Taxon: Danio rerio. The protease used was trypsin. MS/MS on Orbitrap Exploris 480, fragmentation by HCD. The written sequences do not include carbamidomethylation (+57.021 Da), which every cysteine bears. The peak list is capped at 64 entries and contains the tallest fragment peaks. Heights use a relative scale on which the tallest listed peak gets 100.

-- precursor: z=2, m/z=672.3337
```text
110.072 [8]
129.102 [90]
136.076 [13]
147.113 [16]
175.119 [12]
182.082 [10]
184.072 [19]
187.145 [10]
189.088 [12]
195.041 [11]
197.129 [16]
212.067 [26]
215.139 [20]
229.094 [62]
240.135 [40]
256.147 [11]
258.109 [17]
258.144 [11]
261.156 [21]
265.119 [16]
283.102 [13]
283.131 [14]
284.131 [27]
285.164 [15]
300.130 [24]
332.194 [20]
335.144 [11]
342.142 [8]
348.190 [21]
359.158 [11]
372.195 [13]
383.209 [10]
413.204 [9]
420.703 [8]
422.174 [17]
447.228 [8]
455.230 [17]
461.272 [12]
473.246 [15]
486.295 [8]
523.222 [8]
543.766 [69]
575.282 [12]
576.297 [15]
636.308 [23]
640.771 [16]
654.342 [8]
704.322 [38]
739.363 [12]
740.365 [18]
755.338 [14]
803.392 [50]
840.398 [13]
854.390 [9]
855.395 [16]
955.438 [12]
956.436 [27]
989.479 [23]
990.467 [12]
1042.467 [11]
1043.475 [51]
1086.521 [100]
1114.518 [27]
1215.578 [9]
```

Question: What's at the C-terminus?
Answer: K = lysine.

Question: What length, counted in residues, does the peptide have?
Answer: 12 amino acid residues.

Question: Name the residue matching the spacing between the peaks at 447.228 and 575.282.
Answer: For a gap of 128.054, the match is glutamine (Q), with residue mass 128.059.

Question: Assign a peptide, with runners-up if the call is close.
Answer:
1) KEPWVEQDAGGK (prob. 0.99)

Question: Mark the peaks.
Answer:
129.102 y1-H2O
147.113 y1
240.135 b2-H2O
258.144 b2
261.156 y3
332.194 y4
383.209 int. PWV
447.228 y5
543.766 y10(2+)
575.282 y6
704.322 y7
755.338 int. PWVEQD
803.392 y8
989.479 y9
1086.521 y10
1215.578 y11

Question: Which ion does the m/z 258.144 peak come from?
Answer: Assignment for m/z 258.144: b2, i.e. the first 2 residues (KE), charge 1+.

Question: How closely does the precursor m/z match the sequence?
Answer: Compared with the calculated m/z (672.3331), the error amounts to +0.8 ppm.